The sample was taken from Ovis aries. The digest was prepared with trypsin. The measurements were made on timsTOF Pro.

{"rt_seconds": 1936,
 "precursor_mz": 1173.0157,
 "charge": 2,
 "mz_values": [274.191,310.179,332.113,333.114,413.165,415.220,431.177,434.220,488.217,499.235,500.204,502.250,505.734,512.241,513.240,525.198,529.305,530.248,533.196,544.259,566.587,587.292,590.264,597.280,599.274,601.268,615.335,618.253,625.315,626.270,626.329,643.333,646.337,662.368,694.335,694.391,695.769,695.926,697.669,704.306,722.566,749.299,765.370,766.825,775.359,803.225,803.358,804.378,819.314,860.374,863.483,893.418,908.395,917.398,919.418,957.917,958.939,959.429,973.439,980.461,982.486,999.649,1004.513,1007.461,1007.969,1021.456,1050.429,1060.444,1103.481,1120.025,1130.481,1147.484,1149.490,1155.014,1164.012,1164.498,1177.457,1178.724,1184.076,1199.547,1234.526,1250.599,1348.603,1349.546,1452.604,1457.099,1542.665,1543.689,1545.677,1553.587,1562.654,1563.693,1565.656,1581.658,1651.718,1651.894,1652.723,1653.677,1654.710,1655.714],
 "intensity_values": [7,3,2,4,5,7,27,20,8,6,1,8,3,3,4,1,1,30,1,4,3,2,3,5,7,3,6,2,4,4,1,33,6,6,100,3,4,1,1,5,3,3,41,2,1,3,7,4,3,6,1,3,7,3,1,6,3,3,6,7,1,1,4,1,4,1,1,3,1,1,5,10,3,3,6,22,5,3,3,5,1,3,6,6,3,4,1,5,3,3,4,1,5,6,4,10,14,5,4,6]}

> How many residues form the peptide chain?
A total of 21 residues.

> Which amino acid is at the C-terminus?
Arginine, R.

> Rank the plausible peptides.
DSEVVLC[Carbamidomethyl]GGTESMSQAPYC[Carbamidomethyl]VR, probability 99%

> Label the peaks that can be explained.
694.335 y5; 765.370 y6; 643.333 b6; 530.248 b5; 431.177 b4; 1164.498 prec-NH3++; 434.220 y3; 1147.484 b11; 502.250 a5; 980.461 y8; 803.358 b7; 908.395 y16++; 415.220 internal SEVV; 274.191 y2; 860.374 b8; 615.335 a6; 957.917 y17++; 1164.012 prec-H2O++; 413.165 b4-H2O; 597.280 y4; 1651.718 b16; 625.315 b6-H2O; 1562.654 b15-H2O; 893.418 y7; 512.241 b5-H2O; 917.398 b9; 1452.604 b14; 332.113 b3; 1542.665 y14; 1007.461 y18++; 1234.526 b12

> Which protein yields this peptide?
3-ketoacyl-CoA thiolase, mitochondrial (JEQ12_012031, A0A835ZP72), residues 110 to 130; the same sequence is also encoded elsewhere (other genes: 1).